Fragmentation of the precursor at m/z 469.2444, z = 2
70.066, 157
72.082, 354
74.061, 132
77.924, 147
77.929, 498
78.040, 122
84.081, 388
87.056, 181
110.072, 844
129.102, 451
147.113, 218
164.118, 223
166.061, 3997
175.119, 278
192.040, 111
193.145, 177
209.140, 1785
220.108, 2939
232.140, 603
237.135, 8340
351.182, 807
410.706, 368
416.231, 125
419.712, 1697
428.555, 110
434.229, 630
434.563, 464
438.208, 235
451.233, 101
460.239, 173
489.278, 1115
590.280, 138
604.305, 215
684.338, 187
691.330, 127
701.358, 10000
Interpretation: VHPDKEGR
Probability correct: 0.90
PTMs: none | Molecular formula: C39H64N14O13 | Theoretical neutral mass: 936.4777 Da | Mass error: -3.7 ppm | Explained intensity: 71% | Backbone bonds with an ion: 6 of 7 | Neutral mass: 936.474 Da | Residues whose order the peaks leave open: K5-E6
Peak identities: immonium P = 70.07, immonium V = 72.08, immonium K-NH3 = 84.08, immonium H = 110.07, y1 = 175.12, a2 = 209.14, y2 = 232.14, b2 = 237.14, y6++ = 351.18, y7-H2O++ = 410.71, y7++ = 419.71, parent-H2O++ = 460.24, y4 = 489.28, y5 = 604.31, y6-NH3 = 684.34, y6 = 701.36

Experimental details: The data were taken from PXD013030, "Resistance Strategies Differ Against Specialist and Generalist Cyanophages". Experimental condition: organism: Synechococcus; treatment: cyanophage infection. Enzyme used for proteolysis: trypsin. Peptides were fragmented with HCD and the spectra were recorded on Q Exactive.